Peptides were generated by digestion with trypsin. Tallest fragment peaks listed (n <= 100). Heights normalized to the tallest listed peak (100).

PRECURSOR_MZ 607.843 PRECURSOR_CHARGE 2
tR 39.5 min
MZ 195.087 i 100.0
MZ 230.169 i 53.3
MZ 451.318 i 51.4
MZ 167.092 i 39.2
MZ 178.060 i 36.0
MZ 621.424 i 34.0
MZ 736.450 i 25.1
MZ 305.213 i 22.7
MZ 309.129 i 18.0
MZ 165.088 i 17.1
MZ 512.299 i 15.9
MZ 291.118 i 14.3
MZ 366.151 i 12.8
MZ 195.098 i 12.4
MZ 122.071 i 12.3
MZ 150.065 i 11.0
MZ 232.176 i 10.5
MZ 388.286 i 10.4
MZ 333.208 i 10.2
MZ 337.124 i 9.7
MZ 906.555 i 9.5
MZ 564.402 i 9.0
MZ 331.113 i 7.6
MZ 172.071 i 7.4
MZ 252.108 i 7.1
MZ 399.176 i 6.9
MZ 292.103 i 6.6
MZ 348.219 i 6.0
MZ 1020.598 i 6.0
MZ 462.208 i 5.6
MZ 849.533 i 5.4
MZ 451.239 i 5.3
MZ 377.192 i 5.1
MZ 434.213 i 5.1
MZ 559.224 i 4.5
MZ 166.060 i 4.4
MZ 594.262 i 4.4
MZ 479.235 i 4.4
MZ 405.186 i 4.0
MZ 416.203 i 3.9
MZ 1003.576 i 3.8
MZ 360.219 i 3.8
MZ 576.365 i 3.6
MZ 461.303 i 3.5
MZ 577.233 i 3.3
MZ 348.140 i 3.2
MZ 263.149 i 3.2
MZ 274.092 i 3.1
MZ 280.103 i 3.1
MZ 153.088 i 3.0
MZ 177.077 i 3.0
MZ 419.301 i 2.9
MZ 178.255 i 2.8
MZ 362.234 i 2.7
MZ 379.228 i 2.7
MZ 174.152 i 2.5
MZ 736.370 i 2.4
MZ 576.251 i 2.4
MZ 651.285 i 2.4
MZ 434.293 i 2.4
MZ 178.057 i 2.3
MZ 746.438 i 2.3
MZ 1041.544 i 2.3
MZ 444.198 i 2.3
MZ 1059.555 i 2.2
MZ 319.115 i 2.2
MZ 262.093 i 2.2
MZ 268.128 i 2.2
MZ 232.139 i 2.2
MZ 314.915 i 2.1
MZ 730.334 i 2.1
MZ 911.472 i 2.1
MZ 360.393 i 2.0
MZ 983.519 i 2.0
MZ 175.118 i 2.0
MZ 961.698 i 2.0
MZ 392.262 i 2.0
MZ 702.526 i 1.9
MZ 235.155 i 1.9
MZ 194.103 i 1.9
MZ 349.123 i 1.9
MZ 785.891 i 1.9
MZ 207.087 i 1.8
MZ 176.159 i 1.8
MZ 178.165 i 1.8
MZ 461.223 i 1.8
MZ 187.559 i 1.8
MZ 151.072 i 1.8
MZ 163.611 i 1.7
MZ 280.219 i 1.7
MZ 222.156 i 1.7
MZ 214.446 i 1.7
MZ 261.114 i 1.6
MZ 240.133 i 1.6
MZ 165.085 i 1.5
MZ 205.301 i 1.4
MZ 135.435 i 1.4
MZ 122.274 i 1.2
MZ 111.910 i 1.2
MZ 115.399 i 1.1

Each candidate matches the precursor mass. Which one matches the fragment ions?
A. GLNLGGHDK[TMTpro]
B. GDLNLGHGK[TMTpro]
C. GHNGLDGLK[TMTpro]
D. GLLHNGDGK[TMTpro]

C, i.e. GHNGLDGLK[TMTpro].

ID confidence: confident, 99%
Peak labels: 451.318: y1; 564.402: y2; 621.424: y3; 736.450: y4; 849.533: y5; 906.555: y6; 1020.598: y7; 195.087: b2; 309.129: b3; 366.151: b4; 479.235: b5; 594.262: b6; 651.285: b7; 434.293: y1-NH3; 360.219: y4-NH3 2+; 1003.576: y7-NH3; 177.077: b2-H2O; 291.118: b3-H2O; 292.103: b3-NH3; 348.140: b4-H2O; 349.123: b4-NH3; 461.223: b5-H2O; 462.208: b5-NH3; 576.251: b6-H2O; 577.233: b6-NH3; 167.092: a2; 451.239: a5; 172.071: int. NG; 252.108: int. HN; 305.213: tag ion